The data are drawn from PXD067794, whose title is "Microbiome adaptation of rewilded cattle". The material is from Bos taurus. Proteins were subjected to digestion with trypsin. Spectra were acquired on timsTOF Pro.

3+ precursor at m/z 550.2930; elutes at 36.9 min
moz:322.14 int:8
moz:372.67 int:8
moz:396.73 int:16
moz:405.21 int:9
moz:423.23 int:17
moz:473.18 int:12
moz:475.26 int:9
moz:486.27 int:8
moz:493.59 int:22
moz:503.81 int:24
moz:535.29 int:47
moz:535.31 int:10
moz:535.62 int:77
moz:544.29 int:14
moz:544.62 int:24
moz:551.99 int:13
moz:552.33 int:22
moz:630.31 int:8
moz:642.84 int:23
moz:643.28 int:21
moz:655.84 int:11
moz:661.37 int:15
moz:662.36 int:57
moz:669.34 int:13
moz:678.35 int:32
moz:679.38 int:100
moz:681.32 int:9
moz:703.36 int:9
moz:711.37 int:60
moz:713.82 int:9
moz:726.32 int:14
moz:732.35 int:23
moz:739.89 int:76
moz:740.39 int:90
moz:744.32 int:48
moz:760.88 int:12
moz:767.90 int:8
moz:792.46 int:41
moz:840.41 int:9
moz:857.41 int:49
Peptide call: [+57.0215]-LGHYDTLIQKEFK - moderate; LGH[+57.0215]YDTLIQKEFK - very low
These differ only in where the modification sits.
Peak identities (top candidate): 322.14 b(5)++; 372.67 b(6)++; 396.73 y(6)++; 405.21 y(3)-H2O+; 423.23 y(3)+; 473.18 internal-GHYD; 493.59 y(12)+++; 503.81 y(8)++; 544.29 prec-H2O+++; 544.62 prec-NH3+++; 642.84 y(10)++; 643.28 b(5)+; 661.37 y(5)-H2O+; 662.36 y(5)-NH3+; 669.34 b(11)-H2O++; 678.35 b(11)++; 679.38 y(5)+; 711.37 y(11)++; 726.32 b(6)-H2O+; 739.89 y(12)++; 740.39 y(12)++ 13C; 744.32 b(6)+; 792.46 y(6)+; 857.41 b(7)+